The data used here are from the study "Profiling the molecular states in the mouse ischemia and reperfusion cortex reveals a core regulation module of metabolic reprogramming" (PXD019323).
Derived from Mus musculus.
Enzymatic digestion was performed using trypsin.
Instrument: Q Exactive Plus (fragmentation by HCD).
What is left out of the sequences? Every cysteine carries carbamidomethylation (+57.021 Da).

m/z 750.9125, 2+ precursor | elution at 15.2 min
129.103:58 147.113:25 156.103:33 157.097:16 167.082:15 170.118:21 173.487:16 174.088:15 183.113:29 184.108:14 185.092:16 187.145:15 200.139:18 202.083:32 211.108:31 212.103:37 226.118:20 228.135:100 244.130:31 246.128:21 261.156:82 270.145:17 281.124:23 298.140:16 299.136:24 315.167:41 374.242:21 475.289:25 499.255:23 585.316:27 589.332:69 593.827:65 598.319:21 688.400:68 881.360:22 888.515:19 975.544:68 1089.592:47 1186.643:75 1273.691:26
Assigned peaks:
129.103: y1-H2O
147.113: y1
157.097: int(SP-CO)
167.082: int(SP-H2O)
174.088: int(NS-CO)
184.108: int(PN-CO)
185.092: int(SP)
200.139: a2
202.083: int(NS)
211.108: b2-NH3
212.103: int(PN)
228.135: b2
244.130: y2-NH3
261.156: y2
281.124: int(NSP-H2O)
298.140: b3-NH3
299.136: int(NSP)
315.167: b3
374.242: y3
475.289: y4
499.255: int(PNSK[+72.0211])
585.316: y10-NH3²⁺
589.332: y5
593.827: y10²⁺
598.319: int(PNSK[+72.0211]V)
688.400: y6
888.515: y7
975.544: y8
1089.592: y9
1186.643: y10
Best candidate: INSPNSK[+72.0211]VNTLNK [0.90]
Mods: lactylation on K7 | Precursor error: +10.7 ppm | Matched intensity: 84% | Cleavages seen: 11 of 12 | Protein match: Trifunctional enzyme subunit alpha, mitochondrial (Hadha, Q8BMS1) | Residues: 54-66 | Precursor neutral mass: 1499.810 Da | Stretches of unproven order: I1-N2